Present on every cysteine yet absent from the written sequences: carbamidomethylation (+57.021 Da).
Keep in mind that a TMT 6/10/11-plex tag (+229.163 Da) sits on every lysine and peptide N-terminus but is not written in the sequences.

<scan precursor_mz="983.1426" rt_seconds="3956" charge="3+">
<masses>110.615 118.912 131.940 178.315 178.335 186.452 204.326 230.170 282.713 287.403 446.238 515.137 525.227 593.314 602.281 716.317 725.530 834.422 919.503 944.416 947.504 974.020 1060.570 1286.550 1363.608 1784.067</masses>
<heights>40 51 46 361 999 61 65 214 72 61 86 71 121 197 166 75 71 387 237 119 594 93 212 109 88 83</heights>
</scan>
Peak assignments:
- 230.170: whole tag
- 446.238: b2
- 525.227: int(PPSNE)
- 593.314: b3
- 602.281: y5
- 834.422: b6
- 919.503: a7
- 944.416: y17²⁺
- 947.504: b7
- 1060.570: b8
- 1363.608: y12
Proposed peptide: SEFPSGLIPPSNEPATEHPEPQQET
Est. probability: 0.90
Runners-up: nothing close
Precursor error: -0.9 ppm | Matched intensity: 52% | Bonds covered: 7 of 24 | Source protein: Melanoma inhibitory activity protein 2 (MIA2, Q96PC5) | Location: 1388-1412 | Protein's organism: Homo sapiens | Order not shown by the fragments: S1-E2, P4-G6, P9-E13, P14-E20, P21-T25

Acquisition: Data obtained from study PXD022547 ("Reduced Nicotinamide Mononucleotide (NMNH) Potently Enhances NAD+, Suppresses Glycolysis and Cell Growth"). Material from Homo sapiens was analysed. Recorded for this sample: material: cultured cells. Digestion was done with trypsin. The instrument was Orbitrap Fusion Lumos, and the fragmentation method was HCD.